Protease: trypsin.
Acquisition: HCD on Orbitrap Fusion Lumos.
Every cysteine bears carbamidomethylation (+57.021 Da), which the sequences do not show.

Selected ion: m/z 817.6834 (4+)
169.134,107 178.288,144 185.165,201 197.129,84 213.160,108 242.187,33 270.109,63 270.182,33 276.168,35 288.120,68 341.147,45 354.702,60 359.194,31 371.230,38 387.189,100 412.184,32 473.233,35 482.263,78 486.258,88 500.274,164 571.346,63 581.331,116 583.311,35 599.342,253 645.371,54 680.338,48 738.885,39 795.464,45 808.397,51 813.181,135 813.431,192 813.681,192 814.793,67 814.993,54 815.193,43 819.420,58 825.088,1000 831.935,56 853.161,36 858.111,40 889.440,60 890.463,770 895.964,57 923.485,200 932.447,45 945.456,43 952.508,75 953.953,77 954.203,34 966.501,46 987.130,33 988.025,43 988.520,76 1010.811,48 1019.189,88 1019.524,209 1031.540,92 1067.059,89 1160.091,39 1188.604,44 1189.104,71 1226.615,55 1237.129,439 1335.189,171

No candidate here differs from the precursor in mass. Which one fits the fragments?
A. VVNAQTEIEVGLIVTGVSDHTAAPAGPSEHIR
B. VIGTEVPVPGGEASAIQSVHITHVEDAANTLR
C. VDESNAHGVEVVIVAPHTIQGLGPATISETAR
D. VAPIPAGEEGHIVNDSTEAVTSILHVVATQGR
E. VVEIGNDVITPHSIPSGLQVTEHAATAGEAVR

Candidate B. Count of matched b and y ions: 3 for A, 26 for B, 0 for C, 0 for D and 0 for E.

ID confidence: 0.99
Annotation:
internal VP-CO: 169.134
a2: 185.165
internal VP: 197.129
b2: 213.160
a3: 242.187
internal GTE-H2O: 270.109
b3: 270.182
internal GTE: 288.120
internal PGGE: 341.147
b4: 371.230
internal GTEV: 387.189
internal PGGEA: 412.184
b5-H2O: 482.263
b5: 500.274
a6: 571.346
b6-H2O: 581.331
b6: 599.342
y6: 645.371
y13^2: 738.885
b8: 795.464
precursor-H2O^4: 813.181
precursor-NH3^4: 813.431
precursor-NH3^4 iso1: 813.681
y24^3: 825.088
y15^2: 831.935
y25^3: 858.111
y8: 889.440
y26^3: 890.463
y16^2: 895.964
y27^3: 923.485
y17^2: 952.508
y28^3: 966.501
y18^2: 988.025
y18^2 iso1: 988.520
y30^3: 1019.189
y30^3 iso1: 1019.524
y19^2: 1031.540
y20^2: 1067.059
y22^2: 1160.091
y23^2: 1188.604
y23^2 iso1: 1189.104
y11: 1226.615
y24^2: 1237.129
y26^2: 1335.189